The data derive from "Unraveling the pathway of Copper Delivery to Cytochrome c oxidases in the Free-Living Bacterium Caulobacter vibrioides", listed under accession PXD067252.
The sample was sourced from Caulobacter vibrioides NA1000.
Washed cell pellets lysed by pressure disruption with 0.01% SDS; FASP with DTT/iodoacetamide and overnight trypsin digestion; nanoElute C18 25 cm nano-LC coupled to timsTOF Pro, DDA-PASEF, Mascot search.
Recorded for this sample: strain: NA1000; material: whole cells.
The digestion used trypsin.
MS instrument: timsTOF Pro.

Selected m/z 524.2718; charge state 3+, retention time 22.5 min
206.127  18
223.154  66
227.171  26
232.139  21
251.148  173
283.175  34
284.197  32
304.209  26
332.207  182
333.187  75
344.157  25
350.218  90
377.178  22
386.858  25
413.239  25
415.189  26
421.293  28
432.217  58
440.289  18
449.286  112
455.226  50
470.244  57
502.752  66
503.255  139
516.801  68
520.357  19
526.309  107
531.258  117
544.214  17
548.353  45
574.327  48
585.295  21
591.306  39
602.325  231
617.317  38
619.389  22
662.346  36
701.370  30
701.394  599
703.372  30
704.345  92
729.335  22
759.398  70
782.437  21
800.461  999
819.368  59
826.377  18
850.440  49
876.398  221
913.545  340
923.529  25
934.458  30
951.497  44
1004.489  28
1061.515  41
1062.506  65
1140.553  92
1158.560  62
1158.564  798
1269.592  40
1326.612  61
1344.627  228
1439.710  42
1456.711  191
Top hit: LLGEPGKGDSFHTGR
Match confidence: high
Lower-ranked matches: -
Modifications: none; Calculated monoisotopic mass: 1569.7900 Da; Share of listed intensity explained: 36%; Neutral mass: 1569.794 Da; Order not fixed by the main ion series: G14-R15
Explained peaks: 1158.564 y11, 1344.627 y13, 876.398 y8, 531.258 y10^2, 704.345 y6, 1140.553 y11-H2O, 333.187 y3, 502.752 y9^2, 1326.612 y13-H2O, 819.368 y7, 470.244 y4, 455.226 internal PGKGD, 850.440 b9-NH3, 1439.710 y14-H2O, 1061.515 y10, 1269.592 y12-H2O, 617.317 y5, 283.175 internal PGK, 284.197 b3, 1004.489 y9, 227.171 b2, 413.239 b4, 344.157 y6-NH3^2, 232.139 y2